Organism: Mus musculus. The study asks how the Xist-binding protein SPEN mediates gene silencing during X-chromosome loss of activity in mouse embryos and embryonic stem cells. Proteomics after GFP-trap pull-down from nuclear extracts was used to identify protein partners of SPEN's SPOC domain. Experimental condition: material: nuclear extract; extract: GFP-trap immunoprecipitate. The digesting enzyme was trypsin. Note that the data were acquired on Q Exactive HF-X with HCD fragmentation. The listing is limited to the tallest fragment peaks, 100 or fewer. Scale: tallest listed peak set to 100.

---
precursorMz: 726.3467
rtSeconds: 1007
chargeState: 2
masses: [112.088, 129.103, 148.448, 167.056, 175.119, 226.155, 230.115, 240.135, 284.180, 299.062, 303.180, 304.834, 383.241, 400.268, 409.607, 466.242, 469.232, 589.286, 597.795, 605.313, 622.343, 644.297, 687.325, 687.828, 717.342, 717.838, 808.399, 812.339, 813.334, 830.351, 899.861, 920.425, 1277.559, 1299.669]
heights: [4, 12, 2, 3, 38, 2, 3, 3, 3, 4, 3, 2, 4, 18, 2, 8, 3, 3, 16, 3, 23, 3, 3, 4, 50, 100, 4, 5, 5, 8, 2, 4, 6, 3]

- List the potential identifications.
  QEKEEADRYQR, very strong

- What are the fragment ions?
  112.088: imm. R-NH3
175.119: y1
230.115: a2
303.180: y2
466.242: y3
469.232: y7++
589.286: y9-NH3++
597.795: y9++
605.313: y4-NH3
622.343: y4
644.297: b5
717.342: p-H2O++
717.838: p-NH3++
808.399: y6
812.339: b7-H2O
813.334: b7-NH3
830.351: b7
920.425: y7-NH3
1277.559: b10

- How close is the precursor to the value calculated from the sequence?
  Theoretical m/z = 726.3473, thus error = -0.8 ppm.

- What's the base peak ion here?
  That's p-NH3++ at m/z 717.838, in other words the whole peptide after loss of ammonia.